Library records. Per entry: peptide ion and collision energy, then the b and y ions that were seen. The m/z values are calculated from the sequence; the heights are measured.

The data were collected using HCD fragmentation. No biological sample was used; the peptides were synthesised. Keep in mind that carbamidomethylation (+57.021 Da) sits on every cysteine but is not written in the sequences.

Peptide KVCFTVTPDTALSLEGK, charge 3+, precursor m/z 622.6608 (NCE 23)
    mass_to_charge 204.134, int 60, id y2
    mass_to_charge 318.662, int 10, id b5++
    mass_to_charge 333.177, int 30, id y3
    mass_to_charge 368.197, int 20, id b6++
    mass_to_charge 418.720, int 210, id b7++
    mass_to_charge 446.261, int 50, id y4
    mass_to_charge 515.774, int 999, id y10++
    mass_to_charge 533.293, int 180, id y5
    mass_to_charge 535.270, int 30, id b4
    mass_to_charge 566.298, int 250, id y11++
    mass_to_charge 575.284, int 60, id b10++
    mass_to_charge 610.803, int 30, id b11++
    mass_to_charge 636.317, int 80, id b5
    mass_to_charge 646.377, int 220, id y6
    mass_to_charge 667.345, int 10, id b12++
    mass_to_charge 717.414, int 110, id y7
    mass_to_charge 735.386, int 400, id b6
    mass_to_charge 836.433, int 490, id b7
    mass_to_charge 933.489, int 70, id y9
    mass_to_charge 1030.542, int 410, id y10
    mass_to_charge 1048.513, int 30, id b9
    mass_to_charge 1131.589, int 30, id y11
    mass_to_charge 1220.598, int 30, id b11

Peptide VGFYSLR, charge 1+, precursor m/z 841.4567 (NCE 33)
    mass_to_charge 175.119, int 999, id y1
    mass_to_charge 288.203, int 110, id y2
    mass_to_charge 304.166, int 529, id b3
    mass_to_charge 375.235, int 60, id y3
    mass_to_charge 467.229, int 100, id b4
    mass_to_charge 538.298, int 110, id y4
    mass_to_charge 554.261, int 110, id b5

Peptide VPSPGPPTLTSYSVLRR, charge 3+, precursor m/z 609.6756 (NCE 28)
    mass_to_charge 175.119, int 20, id y1
    mass_to_charge 197.128, int 130, id b2
    mass_to_charge 284.160, int 120, id b3
    mass_to_charge 598.343, int 10, id y10++
    mass_to_charge 646.870, int 90, id y11++
    mass_to_charge 695.396, int 210, id y12++
    mass_to_charge 723.907, int 250, id y13++
    mass_to_charge 772.433, int 999, id y14++
    mass_to_charge 815.949, int 639, id y15++
    mass_to_charge 826.954, int 10, id b16++
    mass_to_charge 864.476, int 130, id y16++

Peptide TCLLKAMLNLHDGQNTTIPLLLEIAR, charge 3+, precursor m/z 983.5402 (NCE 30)
    mass_to_charge 175.119, int 120, id y1
    mass_to_charge 262.086, int 380, id b2
    mass_to_charge 359.240, int 50, id y3
    mass_to_charge 375.170, int 509, id b3
    mass_to_charge 462.797, int 20, id y8++
    mass_to_charge 488.254, int 140, id b4
    mass_to_charge 523.280, int 20, id b9++
    mass_to_charge 601.367, int 100, id y5
    mass_to_charge 648.352, int 60, id b11++
    mass_to_charge 687.386, int 120, id b6
    mass_to_charge 705.865, int 120, id b12++
    mass_to_charge 714.451, int 30, id y6
    mass_to_charge 798.405, int 100, id b14++
    mass_to_charge 818.426, int 90, id b7
    mass_to_charge 827.535, int 30, id y7
    mass_to_charge 855.427, int 90, id b15++
    mass_to_charge 895.992, int 110, id y16++
    mass_to_charge 905.951, int 70, id b16++
    mass_to_charge 924.588, int 999, id y8
    mass_to_charge 931.510, int 100, id b8
    mass_to_charge 956.474, int 120, id b17++
    mass_to_charge 1009.555, int 60, id y18++
    mass_to_charge 1013.016, int 100, id b18++
    mass_to_charge 1037.672, int 120, id y9
    mass_to_charge 1045.553, int 40, id b9
    mass_to_charge 1066.097, int 40, id y19++
    mass_to_charge 1131.617, int 90, id y20++
    mass_to_charge 1158.637, int 290, id b10
    mass_to_charge 1167.136, int 210, id y21++
    mass_to_charge 1231.169, int 150, id b22++
    mass_to_charge 1239.767, int 90, id y11
    mass_to_charge 1287.725, int 90, id y23++
    mass_to_charge 1295.696, int 40, id b11
    mass_to_charge 1353.810, int 130, id y12
    mass_to_charge 1538.890, int 100, id y14
    mass_to_charge 1653.917, int 70, id y15

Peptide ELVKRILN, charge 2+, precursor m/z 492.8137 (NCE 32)
    mass_to_charge 133.061, int 360, id y1
    mass_to_charge 243.134, int 509, id b2
    mass_to_charge 246.145, int 90, id y2
    mass_to_charge 371.750, int 330, id y6++
    mass_to_charge 426.787, int 200, id b7++
    mass_to_charge 428.292, int 320, id y7++
    mass_to_charge 515.330, int 290, id y4
    mass_to_charge 626.398, int 320, id b5
    mass_to_charge 643.425, int 679, id y5
    mass_to_charge 742.493, int 999, id y6

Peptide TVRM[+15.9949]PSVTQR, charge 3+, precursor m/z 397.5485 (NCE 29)
    mass_to_charge 175.119, int 200, id y1
    mass_to_charge 179.116, int 20, id b3++
    mass_to_charge 201.123, int 140, id b2
    mass_to_charge 202.616, int 30, id y3++
    mass_to_charge 252.634, int 150, id b4++
    mass_to_charge 301.160, int 20, id b5++
    mass_to_charge 303.178, int 140, id y2
    mass_to_charge 344.193, int 40, id y6++
    mass_to_charge 344.676, int 130, id b6++
    mass_to_charge 357.224, int 120, id b3
    mass_to_charge 404.225, int 999, id y3
    mass_to_charge 495.761, int 619, id y8++
    mass_to_charge 503.294, int 859, id y4
    mass_to_charge 545.295, int 180, id y9++
    mass_to_charge 590.326, int 170, id y5
    mass_to_charge 601.313, int 10, id b5
    mass_to_charge 687.378, int 110, id y6
    mass_to_charge 688.345, int 100, id b6
    mass_to_charge 787.413, int 20, id b7

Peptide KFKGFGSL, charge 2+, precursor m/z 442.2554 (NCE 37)
    mass_to_charge 132.102, int 999, id y1
    mass_to_charge 219.134, int 544, id y2
    mass_to_charge 231.147, int 294, id b4++
    mass_to_charge 276.171, int 323, id b2
    mass_to_charge 333.192, int 206, id b6++
    mass_to_charge 461.287, int 44, id b4
    mass_to_charge 608.340, int 294, id y6
    mass_to_charge 665.377, int 59, id b6
    mass_to_charge 752.409, int 88, id b7
    mass_to_charge 755.409, int 206, id y7

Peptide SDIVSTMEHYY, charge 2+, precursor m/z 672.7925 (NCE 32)
    mass_to_charge 182.081, int 70, id y1
    mass_to_charge 203.066, int 370, id b2
    mass_to_charge 316.150, int 999, id b3
    mass_to_charge 345.145, int 100, id y2
    mass_to_charge 415.219, int 110, id b4
    mass_to_charge 482.203, int 559, id y3
    mass_to_charge 502.251, int 20, id b5
    mass_to_charge 611.246, int 140, id y4
    mass_to_charge 742.286, int 140, id y5
    mass_to_charge 843.334, int 190, id y6
    mass_to_charge 930.366, int 929, id y7
    mass_to_charge 1029.435, int 470, id y8
    mass_to_charge 1142.519, int 40, id y9

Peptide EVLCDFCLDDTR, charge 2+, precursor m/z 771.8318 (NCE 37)
    mass_to_charge 175.119, int 270, id y1
    mass_to_charge 229.118, int 340, id b2
    mass_to_charge 276.167, int 999, id y2
    mass_to_charge 391.194, int 210, id y3
    mass_to_charge 506.221, int 100, id y4
    mass_to_charge 619.305, int 150, id y5
    mass_to_charge 779.335, int 240, id y6
    mass_to_charge 926.404, int 400, id y7
    mass_to_charge 1041.431, int 370, id y8
    mass_to_charge 1201.461, int 360, id y9
    mass_to_charge 1314.545, int 120, id y10

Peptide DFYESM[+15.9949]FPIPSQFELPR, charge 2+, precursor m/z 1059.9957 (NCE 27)
    mass_to_charge 175.119, int 20, id y1
    mass_to_charge 263.103, int 70, id b2
    mass_to_charge 272.172, int 240, id y2
    mass_to_charge 385.256, int 80, id y3
    mass_to_charge 426.166, int 50, id b3
    mass_to_charge 487.259, int 20, id y8++
    mass_to_charge 514.298, int 40, id y4
    mass_to_charge 555.209, int 60, id b4
    mass_to_charge 642.241, int 60, id b5
    mass_to_charge 661.367, int 80, id y5
    mass_to_charge 665.861, int 40, id y11++
    mass_to_charge 782.895, int 30, id y13++
    mass_to_charge 789.276, int 140, id b6
    mass_to_charge 789.425, int 30, id y6
    mass_to_charge 847.416, int 20, id y14++
    mass_to_charge 876.457, int 30, id y7
    mass_to_charge 928.948, int 30, id y15++
    mass_to_charge 936.344, int 270, id b7
    mass_to_charge 973.510, int 999, id y8
    mass_to_charge 1033.397, int 30, id b8
    mass_to_charge 1086.594, int 40, id y9
    mass_to_charge 1146.481, int 130, id b9
    mass_to_charge 1183.647, int 749, id y10
    mass_to_charge 1330.715, int 180, id y11
    mass_to_charge 1477.751, int 30, id y12
    mass_to_charge 1564.783, int 40, id y13

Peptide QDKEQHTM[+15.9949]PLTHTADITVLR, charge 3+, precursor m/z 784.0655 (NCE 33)
    mass_to_charge 175.119, int 320, id y1
    mass_to_charge 244.093, int 75, id b2
    mass_to_charge 288.203, int 38, id y2
    mass_to_charge 488.319, int 151, id y4
    mass_to_charge 501.230, int 94, id b4
    mass_to_charge 507.719, int 38, id b8++
    mass_to_charge 513.291, int 245, id y9++
    mass_to_charge 563.814, int 189, id y10++
    mass_to_charge 601.403, int 528, id y5
    mass_to_charge 620.356, int 38, id y11++
    mass_to_charge 629.289, int 94, id b5
    mass_to_charge 668.883, int 415, id y12++
    mass_to_charge 716.430, int 283, id y6
    mass_to_charge 742.401, int 113, id y13++
    mass_to_charge 787.467, int 716, id y7
    mass_to_charge 792.924, int 57, id y14++
    mass_to_charge 861.454, int 170, id y15++
    mass_to_charge 867.396, int 113, id b7
    mass_to_charge 888.515, int 999, id y8
    mass_to_charge 990.004, int 113, id y17++
    mass_to_charge 1014.431, int 57, id b8
    mass_to_charge 1025.574, int 509, id y9
    mass_to_charge 1126.621, int 452, id y10
    mass_to_charge 1336.758, int 283, id y12